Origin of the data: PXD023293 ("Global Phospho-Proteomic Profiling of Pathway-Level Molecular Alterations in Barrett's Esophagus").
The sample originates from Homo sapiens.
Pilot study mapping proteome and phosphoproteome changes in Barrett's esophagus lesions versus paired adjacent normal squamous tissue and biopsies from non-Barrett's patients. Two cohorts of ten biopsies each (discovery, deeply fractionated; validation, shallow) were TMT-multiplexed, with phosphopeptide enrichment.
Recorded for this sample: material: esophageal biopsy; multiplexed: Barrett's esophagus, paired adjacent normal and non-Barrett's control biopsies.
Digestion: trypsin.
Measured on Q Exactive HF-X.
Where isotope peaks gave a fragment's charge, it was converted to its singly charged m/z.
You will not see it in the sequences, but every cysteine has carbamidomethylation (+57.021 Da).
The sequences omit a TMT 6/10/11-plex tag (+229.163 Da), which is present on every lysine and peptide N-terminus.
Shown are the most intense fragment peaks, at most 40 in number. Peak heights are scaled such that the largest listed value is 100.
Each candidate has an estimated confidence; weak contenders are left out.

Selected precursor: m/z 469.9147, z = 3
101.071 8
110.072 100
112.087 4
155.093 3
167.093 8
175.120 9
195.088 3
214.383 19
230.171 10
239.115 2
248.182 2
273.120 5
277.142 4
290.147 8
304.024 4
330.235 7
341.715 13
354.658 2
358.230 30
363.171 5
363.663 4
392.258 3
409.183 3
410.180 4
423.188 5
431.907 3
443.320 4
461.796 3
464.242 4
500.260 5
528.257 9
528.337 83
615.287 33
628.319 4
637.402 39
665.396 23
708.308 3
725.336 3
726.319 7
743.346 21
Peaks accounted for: 290.147: y2; 528.257: y4; 615.287: y5; 743.346: y6; 358.230: b1; 528.337: b3; 665.396: b4; 273.120: y2-NH3; 410.180: y3-NH3; 725.336: y6-H2O; 726.319: y6-NH3; 363.171: y6-H2O++; 363.663: y6-NH3++; 330.235: a1; 443.320: a2; 637.402: a4; 464.242: p-NH3+++; 167.093: internal GH-CO; 195.088: internal GH; 239.115: internal TH; 101.071: imm Q; 110.072: imm H; 112.087: imm R-NH3; 230.171: cleaved tag
Peptide: QLGHQSTHRD [very strong, 99%]
Mods: only the fixed ones; Theoretical neutral mass: 1406.7218 Da; Error: +0.4 ppm; Share of listed intensity explained: 84%; Species: Homo sapiens; Neutral mass: 1406.722 Da